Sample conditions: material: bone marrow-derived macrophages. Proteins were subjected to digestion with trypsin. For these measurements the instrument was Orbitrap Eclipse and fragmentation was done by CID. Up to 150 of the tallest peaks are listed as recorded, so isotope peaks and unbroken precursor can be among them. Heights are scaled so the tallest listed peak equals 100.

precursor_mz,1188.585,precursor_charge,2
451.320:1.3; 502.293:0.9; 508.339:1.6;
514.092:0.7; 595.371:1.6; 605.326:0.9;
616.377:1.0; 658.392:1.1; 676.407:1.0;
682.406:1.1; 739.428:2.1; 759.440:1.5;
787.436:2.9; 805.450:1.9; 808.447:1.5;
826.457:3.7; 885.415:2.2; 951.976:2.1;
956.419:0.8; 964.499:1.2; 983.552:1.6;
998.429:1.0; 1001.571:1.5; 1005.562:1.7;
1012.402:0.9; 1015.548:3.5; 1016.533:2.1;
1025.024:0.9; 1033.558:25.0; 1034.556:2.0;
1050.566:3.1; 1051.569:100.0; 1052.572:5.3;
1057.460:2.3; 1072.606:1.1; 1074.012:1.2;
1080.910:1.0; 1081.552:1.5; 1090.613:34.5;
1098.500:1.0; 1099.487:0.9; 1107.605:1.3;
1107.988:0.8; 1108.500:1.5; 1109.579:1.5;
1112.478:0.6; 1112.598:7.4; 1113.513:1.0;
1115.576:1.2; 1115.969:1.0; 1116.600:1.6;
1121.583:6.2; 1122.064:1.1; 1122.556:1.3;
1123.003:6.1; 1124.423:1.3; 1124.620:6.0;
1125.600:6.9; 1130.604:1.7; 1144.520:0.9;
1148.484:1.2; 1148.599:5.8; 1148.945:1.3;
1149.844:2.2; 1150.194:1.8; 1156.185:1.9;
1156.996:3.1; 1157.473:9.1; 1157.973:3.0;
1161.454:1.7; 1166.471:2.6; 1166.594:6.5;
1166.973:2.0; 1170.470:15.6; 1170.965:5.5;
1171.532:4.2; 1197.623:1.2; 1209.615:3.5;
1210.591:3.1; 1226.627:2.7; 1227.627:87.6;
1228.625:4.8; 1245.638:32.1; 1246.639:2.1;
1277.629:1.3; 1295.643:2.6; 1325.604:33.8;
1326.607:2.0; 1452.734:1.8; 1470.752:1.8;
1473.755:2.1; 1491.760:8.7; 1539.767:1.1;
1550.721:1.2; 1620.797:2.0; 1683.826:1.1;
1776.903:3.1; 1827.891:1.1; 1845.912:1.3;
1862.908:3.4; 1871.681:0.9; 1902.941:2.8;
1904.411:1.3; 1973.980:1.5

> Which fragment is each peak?
y8 = 1051.57, b9-H3PO4 = 1227.63, b9 = 1325.60, y8-H2O = 1033.56, y12 = 1491.76, b8-H3PO4 = 1112.60, y9 = 1166.59, y9-H2O = 1148.60, y8 13C = 1052.57, b9-H3PO4 13C = 1228.63, y6 = 826.46, y14 = 1776.90, b8 = 1210.59, b5-H3PO4 = 787.44, y16-H3PO4 = 1902.94, y10 = 1295.64, b5 = 885.42, y16-H3PO4++ = 951.98, y5 = 739.43, y12-H2O = 1473.76, b9 13C = 1326.61, y13 = 1620.80, y8-H2O 13C = 1034.56, b11-H3PO4 = 1452.73, y2 = 508.34, b7-H3PO4 = 983.55, y3 = 595.37, y6-H2O = 808.45, y15-H3PO4 = 1845.91, y1 = 451.32, y10-H2O = 1277.63, b11 = 1550.72, b12-H3PO4 = 1539.77, y4 = 682.41, b16-H3PO4 = 1827.89, b4-H3PO4 = 658.39, b14-H3PO4 = 1683.83, b3-H3PO4 = 502.29

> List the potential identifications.
* (tmtpro)-AGS(ph)REPVEDPQSGSSGK(tmtpro): 0.99

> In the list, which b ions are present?
b5, b8, b9 and b11.

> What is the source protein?
Leucine-rich repeat flightless-interacting protein 1 (Lrrfip1, Q3UZ39), residues 612 to 628.